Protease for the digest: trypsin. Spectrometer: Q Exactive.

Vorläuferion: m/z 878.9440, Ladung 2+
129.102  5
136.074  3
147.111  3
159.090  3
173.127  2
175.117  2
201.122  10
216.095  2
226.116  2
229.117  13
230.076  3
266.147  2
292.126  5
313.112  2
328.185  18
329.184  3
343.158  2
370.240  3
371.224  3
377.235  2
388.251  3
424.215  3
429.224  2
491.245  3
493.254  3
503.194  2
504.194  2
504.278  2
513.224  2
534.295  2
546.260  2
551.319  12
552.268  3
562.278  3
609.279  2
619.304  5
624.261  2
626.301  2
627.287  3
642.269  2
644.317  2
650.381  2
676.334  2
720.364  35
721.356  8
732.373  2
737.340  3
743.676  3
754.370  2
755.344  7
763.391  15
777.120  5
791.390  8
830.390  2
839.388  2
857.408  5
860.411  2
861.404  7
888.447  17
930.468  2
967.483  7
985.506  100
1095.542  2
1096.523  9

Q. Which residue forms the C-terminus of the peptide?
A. Lysine, written K.

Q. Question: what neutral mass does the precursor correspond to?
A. First m/z − 1.00728, then × 2: 1755.873 Da.

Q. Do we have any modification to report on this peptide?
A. Nope.

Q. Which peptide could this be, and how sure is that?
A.
- LSLDNTQPPAPAGANYK - 0.99

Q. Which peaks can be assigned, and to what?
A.
147.111 → y1 +K
424.215 → y3 +NY
552.268 → y5 +GA
720.364 → y7 +PA
791.390 → y8 +A
888.447 → y9 +P
985.506 → y10 +P
493.254 → y10++
201.122 → b2 +LS
644.317 → b6
129.102 → y1-H2O
1096.523 → y11-NH3
626.301 → b6-H2O
627.287 → b6-NH3
754.370 → b7-H2O
755.344 → b7-NH3
173.127 → a2
216.095 → internal-NT
226.116 → internal-QP
229.117 → internal-LD
230.076 → internal-DN
266.147 → internal-PPA
343.158 → internal-LDN
136.074 → Imm-Y

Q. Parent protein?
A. VAV (MEDL_67046, A0A8S3VDH0), residues 528 to 544.

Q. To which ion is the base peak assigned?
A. The signal at m/z 985.506 is annotated y10: the last 10 residues (PPAPAGANYK), charge 1+.